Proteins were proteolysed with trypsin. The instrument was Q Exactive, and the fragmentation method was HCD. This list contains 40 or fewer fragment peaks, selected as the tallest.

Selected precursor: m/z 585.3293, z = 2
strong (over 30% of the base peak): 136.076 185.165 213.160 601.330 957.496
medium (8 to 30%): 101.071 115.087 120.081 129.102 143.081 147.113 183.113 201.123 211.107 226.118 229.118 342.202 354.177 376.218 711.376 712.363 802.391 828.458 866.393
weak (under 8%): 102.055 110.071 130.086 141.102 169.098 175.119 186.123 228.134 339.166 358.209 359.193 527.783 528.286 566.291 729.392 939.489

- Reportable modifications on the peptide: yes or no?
  No modifications to list.

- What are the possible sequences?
  LVEVQPQQTK [0.99]

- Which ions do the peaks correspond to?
  101.071 immonium Q; 102.055 immonium E; 129.102 y1-H2O; 130.086 y1-NH3; 147.113 y1; 185.165 a2; 201.123 VE-CO internal; 211.107 VE-H2O internal; 213.160 b2; 226.118 QP internal; 228.134 VQ internal; 229.118 VE internal; 342.202 b3; 354.177 QPQ internal; 358.209 y3-H2O; 359.193 y3-NH3; 376.218 y3; 601.330 y5; 711.376 y6-H2O; 712.363 y6-NH3; 729.392 y6; 828.458 y7; 939.489 y8-H2O; 957.496 y8

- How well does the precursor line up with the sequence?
  The error is -1.0 ppm, given a calculated m/z of 585.3299.

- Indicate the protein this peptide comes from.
  Wee1-like protein kinase (Wee1, P54350), residues 378 to 387.

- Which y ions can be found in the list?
  y1, y3, y5, y6, y7 and y8.

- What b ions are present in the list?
  b2 and b3.